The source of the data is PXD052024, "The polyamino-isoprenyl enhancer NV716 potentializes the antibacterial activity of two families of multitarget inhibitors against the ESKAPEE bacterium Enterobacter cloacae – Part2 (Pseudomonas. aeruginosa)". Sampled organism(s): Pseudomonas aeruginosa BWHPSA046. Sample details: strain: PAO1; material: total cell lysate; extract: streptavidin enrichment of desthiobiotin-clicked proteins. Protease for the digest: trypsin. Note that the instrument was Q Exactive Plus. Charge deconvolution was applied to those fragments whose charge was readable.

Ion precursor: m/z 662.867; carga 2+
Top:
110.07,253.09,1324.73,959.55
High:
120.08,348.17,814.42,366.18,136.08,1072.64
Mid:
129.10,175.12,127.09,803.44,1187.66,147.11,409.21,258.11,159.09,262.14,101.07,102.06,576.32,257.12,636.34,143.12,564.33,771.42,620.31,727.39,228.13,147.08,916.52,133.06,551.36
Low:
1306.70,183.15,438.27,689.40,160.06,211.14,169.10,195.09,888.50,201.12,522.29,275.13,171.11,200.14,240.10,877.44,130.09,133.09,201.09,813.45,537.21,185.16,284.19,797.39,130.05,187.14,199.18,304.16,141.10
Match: HDLPLINIFDK, probability 0.99
Modified residues: none | Backbone bonds with an ion: 9 of 10 | Protein match: Valine--tRNA ligase (valS, Q9HXH0) | Neutral mass: 1323.719 Da
Peak identities:
immonium H: 110.07
immonium F: 120.08
y(1)-H2O: 129.10
y(1)-NH3: 130.09
y(1): 147.11
LP-CO internal: 183.15
IN-CO internal: 200.14
LP internal: 211.14
IN internal: 228.13
b(2): 253.09
y(2): 262.14
b(3)-H2O: 348.17
b(3): 366.18
y(3): 409.21
PLIN internal: 438.27
y(4): 522.29
PLINI internal: 551.36
b(5): 576.32
y(5): 636.34
b(6): 689.40
b(7): 803.44
b(8): 916.52
y(8): 959.55
y(9): 1072.64
y(10): 1187.66
precursor: 1324.73